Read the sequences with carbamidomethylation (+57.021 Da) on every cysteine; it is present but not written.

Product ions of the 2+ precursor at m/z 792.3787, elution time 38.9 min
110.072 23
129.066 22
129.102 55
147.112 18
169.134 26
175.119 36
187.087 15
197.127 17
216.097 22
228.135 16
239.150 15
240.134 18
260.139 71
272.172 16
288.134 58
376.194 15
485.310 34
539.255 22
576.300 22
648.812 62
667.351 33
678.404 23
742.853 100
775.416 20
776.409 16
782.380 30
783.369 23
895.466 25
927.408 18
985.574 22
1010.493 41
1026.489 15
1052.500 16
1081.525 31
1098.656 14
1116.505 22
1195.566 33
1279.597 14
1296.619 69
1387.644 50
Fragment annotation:
260.139  a2
1296.619  y11
648.812  y11++
288.134  b2
1010.493  y8
175.119  y1
667.351  y5
1195.566  y10
1081.525  y9
782.380  y6
895.466  y7
783.369  p-H2O++
539.255  y4
216.097  internal-TN
376.194  y3
1279.597  y11-NH3
Candidate: TWTNADIDKYSNR - secure, 99%
Mods: none; Molecular formula: C68H102N20O24; Calculated monoisotopic mass: 1582.7376 Da; Error: +3.3 ppm; Bond coverage: 10 of 12; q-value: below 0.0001; From protein: Very long-chain fatty acid transport protein (A0A7M7TCC7); Protein positions: 108-120

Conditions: The sample was obtained from Nasonia vitripennis. The protease used was trypsin. These spectra were measured on Q Exactive HF.